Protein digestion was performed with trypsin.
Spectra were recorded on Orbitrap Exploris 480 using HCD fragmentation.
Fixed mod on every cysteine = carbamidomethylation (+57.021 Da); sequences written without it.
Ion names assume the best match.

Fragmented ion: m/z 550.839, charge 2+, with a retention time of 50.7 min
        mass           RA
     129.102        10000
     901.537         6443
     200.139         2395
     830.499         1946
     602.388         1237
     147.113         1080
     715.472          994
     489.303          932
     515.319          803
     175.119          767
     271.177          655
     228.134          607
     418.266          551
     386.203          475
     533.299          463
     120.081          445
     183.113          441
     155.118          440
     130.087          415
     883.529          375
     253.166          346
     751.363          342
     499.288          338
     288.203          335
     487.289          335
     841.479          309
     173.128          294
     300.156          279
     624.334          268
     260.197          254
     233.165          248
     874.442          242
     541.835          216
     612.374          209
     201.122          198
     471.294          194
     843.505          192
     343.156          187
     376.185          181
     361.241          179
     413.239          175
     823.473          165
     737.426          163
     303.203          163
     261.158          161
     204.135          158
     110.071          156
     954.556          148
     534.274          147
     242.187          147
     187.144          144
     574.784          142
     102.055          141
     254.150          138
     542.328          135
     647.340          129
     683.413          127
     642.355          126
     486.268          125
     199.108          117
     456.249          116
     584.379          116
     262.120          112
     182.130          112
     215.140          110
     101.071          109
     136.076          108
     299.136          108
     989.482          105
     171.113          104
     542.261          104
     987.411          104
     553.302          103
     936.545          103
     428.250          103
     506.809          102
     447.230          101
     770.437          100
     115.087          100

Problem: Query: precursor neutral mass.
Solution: The neutral mass is 1099.663 Da, from (m/z − 1.00728) × 2.

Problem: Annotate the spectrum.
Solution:
129.102  y1-H2O
130.087  y1-NH3
147.113  y1
182.130  b2-H2O
183.113  b2-NH3
187.144  internal TI-CO
200.139  b2
215.140  internal TI
242.187  y2-H2O
253.166  b3-H2O
254.150  b3-NH3
260.197  y2
271.177  b3
300.156  internal ADI
361.241  y3
386.203  b4
413.239  internal ADII
418.266  y4
428.250  internal KADI
471.294  y5-H2O
489.303  y5
499.288  b5
506.809  y10-NH3(2+)
515.319  y10(2+)
541.835  parent-H2O(2+)
542.328  parent-NH3(2+)
584.379  y6-H2O
602.388  y6
612.374  b6
683.413  b7
715.472  y7
823.473  b9-H2O
830.499  y8
841.479  b9
883.529  y9-H2O
901.537  y9
936.545  b10-H2O
954.556  b10

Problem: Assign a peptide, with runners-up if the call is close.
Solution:
1. AKADIIAGTIK [99%]

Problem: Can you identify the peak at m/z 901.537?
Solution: m/z 901.537, ion y9, the last 9 residues (ADIIAGTIK), charge 1+.